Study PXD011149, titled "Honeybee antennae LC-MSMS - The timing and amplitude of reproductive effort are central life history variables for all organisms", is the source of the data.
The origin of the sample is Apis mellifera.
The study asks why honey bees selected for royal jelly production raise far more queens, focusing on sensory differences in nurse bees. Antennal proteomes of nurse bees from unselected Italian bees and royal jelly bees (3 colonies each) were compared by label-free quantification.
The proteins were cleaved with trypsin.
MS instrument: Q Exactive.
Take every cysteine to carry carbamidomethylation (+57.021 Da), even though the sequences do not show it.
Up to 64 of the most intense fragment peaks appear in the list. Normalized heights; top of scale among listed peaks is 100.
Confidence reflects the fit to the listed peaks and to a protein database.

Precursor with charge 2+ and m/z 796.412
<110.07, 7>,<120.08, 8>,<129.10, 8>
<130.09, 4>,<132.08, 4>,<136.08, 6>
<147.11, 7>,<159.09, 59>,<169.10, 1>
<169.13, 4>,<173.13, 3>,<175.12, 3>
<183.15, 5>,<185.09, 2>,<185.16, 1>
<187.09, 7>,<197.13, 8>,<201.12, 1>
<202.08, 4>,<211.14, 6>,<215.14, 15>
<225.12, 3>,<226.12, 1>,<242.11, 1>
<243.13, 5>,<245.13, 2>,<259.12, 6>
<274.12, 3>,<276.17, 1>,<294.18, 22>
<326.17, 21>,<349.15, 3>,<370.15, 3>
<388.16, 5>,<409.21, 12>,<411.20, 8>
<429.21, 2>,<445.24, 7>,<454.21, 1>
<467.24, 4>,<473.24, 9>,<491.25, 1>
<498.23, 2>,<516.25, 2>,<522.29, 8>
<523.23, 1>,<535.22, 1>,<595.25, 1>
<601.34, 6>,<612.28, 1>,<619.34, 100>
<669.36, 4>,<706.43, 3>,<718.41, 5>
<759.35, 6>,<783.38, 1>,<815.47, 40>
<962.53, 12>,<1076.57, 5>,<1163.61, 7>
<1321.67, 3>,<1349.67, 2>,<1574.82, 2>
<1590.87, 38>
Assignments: 147.11 -> y1 | 294.18 -> y2 | 409.21 -> y3 | 522.29 -> y4 | 619.34 -> y5 | 718.41 -> y6 | 815.47 -> y7 | 962.53 -> y8 | 1076.57 -> y9 | 1163.61 -> y10 | 1349.67 -> y11 | 243.13 -> b2 | 429.21 -> b3 | 516.25 -> b4 | 129.10 -> y1-H2O | 130.09 -> y1-NH3 | 276.17 -> y2-H2O | 601.34 -> y5-H2O | 225.12 -> b2-H2O | 411.20 -> b3-H2O | 498.23 -> b4-H2O | 612.28 -> b5-H2O | 759.35 -> b6-H2O | 215.14 -> a2 | 169.13 -> PV-CO internal | 183.15 -> PL-CO internal | 197.13 -> PV internal | 202.08 -> SN internal | 211.14 -> PL internal | 245.13 -> FP internal | 274.12 -> WS internal | 326.17 -> PLD internal | 349.15 -> SNF internal | 370.15 -> WSN-H2O internal | 388.16 -> WSN internal | 473.24 -> PLDF internal | 669.36 -> PVPLDF internal | 120.08 -> imm F | 159.09 -> imm W
Proposed sequence: ELWSNFPVPLDFK (prob. 99%)
Formula: C78H110N16O20 | Theoretical neutral mass: 1590.8082 Da | Share of listed intensity explained: 80% | Backbone bonds with an ion: 11 of 12 | Measured neutral mass: 1590.809 Da | Order not shown by the fragments: E1-L2